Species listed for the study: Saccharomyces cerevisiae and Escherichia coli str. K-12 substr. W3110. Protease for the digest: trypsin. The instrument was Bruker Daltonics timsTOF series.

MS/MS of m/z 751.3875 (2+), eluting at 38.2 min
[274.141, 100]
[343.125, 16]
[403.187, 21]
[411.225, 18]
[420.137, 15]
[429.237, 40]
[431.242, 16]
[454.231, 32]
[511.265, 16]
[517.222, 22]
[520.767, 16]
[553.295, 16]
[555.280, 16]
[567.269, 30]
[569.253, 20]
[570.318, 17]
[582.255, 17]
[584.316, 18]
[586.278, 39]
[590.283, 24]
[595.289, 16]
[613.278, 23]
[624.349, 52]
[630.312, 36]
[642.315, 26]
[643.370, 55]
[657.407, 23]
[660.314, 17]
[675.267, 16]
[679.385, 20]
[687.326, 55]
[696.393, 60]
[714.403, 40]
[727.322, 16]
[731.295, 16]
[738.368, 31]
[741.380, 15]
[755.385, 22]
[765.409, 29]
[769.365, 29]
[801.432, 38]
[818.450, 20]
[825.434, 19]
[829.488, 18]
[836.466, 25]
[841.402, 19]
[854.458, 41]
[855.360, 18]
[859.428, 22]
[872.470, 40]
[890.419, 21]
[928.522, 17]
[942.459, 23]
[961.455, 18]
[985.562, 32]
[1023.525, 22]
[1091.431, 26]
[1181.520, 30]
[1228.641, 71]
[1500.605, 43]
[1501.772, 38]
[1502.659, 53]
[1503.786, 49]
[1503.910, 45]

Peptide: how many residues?
Peptide length = 15 residues.

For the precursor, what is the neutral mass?
In daltons, 1500.760, from (m/z − 1.00728) × 2.

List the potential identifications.
IVDTLTASALNEPSA
Match probability: 0.99

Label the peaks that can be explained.
ion	m/z
y3	274.141
y4	403.187
y5	517.222
y6	630.312
y9	859.428
b4	429.237
b6	643.370
b7	714.403
b8	801.432
b9	872.470
b10	985.562
b12	1228.641
y6-NH3	613.278
y9-H2O	841.402
y10-H2O	942.459
b4-H2O	411.225
b7-H2O	696.393
b9-H2O	854.458
p	1501.772
LNEP internal	454.231

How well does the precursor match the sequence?
Referenced to the computed m/z of 751.3909, the error is -4.5 ppm.

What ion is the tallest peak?
The peak at m/z 274.141 comes from y3, that is, the last 3 residues (PSA), charge 1+.